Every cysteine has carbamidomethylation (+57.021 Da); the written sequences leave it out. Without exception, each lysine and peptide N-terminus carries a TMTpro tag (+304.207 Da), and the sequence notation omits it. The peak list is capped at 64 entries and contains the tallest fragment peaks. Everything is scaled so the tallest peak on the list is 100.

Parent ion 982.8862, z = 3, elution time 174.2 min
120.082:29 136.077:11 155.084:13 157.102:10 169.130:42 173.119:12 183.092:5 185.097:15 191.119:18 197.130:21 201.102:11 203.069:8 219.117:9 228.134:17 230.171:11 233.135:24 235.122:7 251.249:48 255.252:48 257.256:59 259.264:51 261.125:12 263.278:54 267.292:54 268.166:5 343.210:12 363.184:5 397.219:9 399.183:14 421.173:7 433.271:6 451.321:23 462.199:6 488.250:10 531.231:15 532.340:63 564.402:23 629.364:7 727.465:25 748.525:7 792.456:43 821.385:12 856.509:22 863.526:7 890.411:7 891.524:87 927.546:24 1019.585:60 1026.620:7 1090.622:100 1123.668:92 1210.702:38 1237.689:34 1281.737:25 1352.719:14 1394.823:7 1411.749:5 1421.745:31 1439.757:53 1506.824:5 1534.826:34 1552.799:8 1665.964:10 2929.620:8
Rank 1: GAVPYVQAFDSLLASPVAEYLK - 99%
Modifications: only the fixed ones | Calculated monoisotopic mass: 2945.6399 Da | Precursor mass error: -1.1 ppm | Matched intensity: 60% | Backbone bonds with an ion: 19 of 21 | Species: Cricetulus griseus | Observed mass: 2945.637 Da
Interpreted peaks:
b8	1090.622
y7	1123.668
b6	891.524
b3	532.340
b7	1019.585
b11	1439.757
b5	792.456
y8	1210.702
b9	1237.689
b12-18	1534.826
b11-18	1421.745
imm F	120.082
y3	727.465
y9	1281.737
y5	927.546
y2	564.402
y1	451.321
y4	856.509
VP internal	197.130
VQ internal	228.134
b10	1352.719
PY internal	261.125
imm Y	136.077
PYVQ internal	488.250
a6	863.526
y10	1394.823
AFDS internal	421.173
y6	1026.620
QAFD internal	462.199
b2	433.271
a11	1411.749
AVP internal	268.166

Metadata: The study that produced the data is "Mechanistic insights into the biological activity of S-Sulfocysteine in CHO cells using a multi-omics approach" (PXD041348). The sample comes from Cricetulus griseus. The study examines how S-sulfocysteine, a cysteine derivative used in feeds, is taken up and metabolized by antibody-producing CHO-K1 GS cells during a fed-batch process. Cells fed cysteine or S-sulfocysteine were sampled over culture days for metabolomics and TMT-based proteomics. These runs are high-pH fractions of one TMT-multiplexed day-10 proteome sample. Sample details: run type: fraction series; strain: CHO-K1 GS; material: cells; extract: tryptic peptides, high pH reversed-phase fraction; fraction: fraction 4. Digestion of the proteins employed trypsin. Source instrument: timsTOF Pro.